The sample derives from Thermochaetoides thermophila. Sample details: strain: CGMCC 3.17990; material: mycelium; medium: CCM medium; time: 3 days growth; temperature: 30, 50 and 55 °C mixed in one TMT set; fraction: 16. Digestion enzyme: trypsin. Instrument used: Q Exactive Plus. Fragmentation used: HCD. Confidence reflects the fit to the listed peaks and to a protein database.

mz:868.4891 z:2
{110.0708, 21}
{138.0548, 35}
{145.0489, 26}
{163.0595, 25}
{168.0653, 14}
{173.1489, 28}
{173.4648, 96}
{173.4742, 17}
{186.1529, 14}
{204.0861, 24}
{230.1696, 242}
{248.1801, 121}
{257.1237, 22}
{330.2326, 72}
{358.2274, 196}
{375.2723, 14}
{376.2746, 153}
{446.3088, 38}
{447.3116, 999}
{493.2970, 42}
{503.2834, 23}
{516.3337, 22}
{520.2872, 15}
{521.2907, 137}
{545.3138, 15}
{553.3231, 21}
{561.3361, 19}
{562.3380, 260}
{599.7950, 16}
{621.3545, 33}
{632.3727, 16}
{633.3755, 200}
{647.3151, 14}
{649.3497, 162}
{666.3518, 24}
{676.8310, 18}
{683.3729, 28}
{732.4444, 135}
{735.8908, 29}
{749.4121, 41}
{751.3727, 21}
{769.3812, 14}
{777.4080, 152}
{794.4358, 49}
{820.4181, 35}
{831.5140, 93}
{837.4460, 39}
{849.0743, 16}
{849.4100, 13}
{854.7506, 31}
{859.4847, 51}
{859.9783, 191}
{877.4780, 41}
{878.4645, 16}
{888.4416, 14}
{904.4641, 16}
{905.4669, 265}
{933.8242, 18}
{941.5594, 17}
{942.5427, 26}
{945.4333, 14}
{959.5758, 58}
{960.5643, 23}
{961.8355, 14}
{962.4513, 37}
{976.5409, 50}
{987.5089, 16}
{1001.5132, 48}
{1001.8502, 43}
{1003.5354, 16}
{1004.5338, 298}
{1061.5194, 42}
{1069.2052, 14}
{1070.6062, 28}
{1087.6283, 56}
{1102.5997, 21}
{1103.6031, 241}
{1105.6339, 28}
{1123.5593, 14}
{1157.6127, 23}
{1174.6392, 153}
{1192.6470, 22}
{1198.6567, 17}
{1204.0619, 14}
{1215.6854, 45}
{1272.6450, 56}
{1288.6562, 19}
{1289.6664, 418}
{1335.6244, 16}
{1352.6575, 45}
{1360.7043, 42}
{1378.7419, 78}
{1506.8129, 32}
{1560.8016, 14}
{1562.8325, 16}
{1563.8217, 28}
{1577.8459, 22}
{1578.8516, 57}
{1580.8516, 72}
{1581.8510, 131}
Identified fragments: 376.27 y1 | 447.31 y2 | 562.34 y3 | 633.38 y4 | 732.44 y5 | 831.51 y6 | 959.58 y7 | 1087.63 y8 | 1215.69 y9 | 1378.74 y10 | 358.23 b1 | 521.29 b2 | 649.35 b3 | 777.41 b4 | 905.47 b5 | 1004.53 b6 | 1103.60 b7 | 1174.64 b8 | 1289.67 b9 | 1360.70 b10 | 545.31 y3-NH3 | 942.54 y7-NH3 | 1070.61 y8-NH3 | 1198.66 y9-NH3 | 503.28 b2-H2O | 888.44 b5-NH3 | 987.51 b6-NH3 | 1157.61 b8-NH3 | 1272.65 b9-NH3 | 330.23 a1 | 493.30 a2 | 621.35 a3 | 749.41 a4 | 976.54 a6 | 859.48 prec-H2O++ | 859.98 prec-NH3++ | 257.12 QQ internal | 230.17 whole tag
Match: (tmt)-QYQQQVVAN(deam)AK(tmt) [0.99]
Monoisotopic mass: 1734.9670 Da
Precursor mass error: -1.9 ppm
Explained intensity: 74%
Bonds covered: 10 of 10
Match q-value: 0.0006
Protein: Serine hydroxymethyltransferase (CTHT_0016310, G0S282)
Location: 325-335
Taxon: Chaetomium thermophilum